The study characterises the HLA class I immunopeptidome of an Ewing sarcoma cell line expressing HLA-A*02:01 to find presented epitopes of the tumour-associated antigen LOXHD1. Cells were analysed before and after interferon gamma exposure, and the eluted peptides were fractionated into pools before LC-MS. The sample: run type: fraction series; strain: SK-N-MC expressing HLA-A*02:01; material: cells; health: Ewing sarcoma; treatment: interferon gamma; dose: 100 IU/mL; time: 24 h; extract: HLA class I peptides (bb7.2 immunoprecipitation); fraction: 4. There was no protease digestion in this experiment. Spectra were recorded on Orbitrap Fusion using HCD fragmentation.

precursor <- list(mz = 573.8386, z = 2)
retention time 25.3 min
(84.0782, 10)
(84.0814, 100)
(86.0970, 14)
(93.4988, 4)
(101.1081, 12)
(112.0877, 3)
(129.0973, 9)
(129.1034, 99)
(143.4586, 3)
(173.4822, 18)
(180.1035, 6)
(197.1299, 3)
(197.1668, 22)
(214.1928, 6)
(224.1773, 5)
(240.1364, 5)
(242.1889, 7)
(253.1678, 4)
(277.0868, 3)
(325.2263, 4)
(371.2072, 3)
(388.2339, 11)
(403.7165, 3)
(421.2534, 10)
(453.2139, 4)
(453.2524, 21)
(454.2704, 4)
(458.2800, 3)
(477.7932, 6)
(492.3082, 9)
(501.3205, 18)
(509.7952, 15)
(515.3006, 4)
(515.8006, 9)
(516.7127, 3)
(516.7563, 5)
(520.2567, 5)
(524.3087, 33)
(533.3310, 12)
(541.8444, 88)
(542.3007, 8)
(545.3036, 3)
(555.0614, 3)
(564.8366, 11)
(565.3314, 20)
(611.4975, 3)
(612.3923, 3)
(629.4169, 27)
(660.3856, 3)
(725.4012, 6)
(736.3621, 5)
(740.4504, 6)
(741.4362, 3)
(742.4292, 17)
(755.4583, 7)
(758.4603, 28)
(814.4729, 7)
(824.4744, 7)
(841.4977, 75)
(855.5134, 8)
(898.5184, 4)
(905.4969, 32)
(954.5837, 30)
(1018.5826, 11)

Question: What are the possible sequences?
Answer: KIM[+15.9949]EKIRNV
Probability correct: 99%

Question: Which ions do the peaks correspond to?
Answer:
84.0814: imm. K-NH3
86.0970: imm. L/I
101.1081: a1
112.0877: imm. R-NH3
214.1928: a2
224.1773: b2-H2O
242.1889: b2
325.2263: b3-CH4SO
371.2072: y3-NH3
388.2339: y3
421.2534: y7-CH4SO++
453.2524: y7++
454.2704: b4-CH4SO
458.2800: b7++
477.7932: y8-CH4SO++
501.3205: y4
509.7952: y8++
515.3006: b8++
541.8444: precursor-CH4SO++
564.8366: precursor-H2O++
565.3314: precursor-NH3++
612.3923: y5-NH3
629.4169: y5
740.4504: y6-H2O
741.4362: b6-H2O
742.4292: b6-NH3
758.4603: y6
841.4977: y7-CH4SO
905.4969: y7
954.5837: y8-CH4SO
1018.5826: y8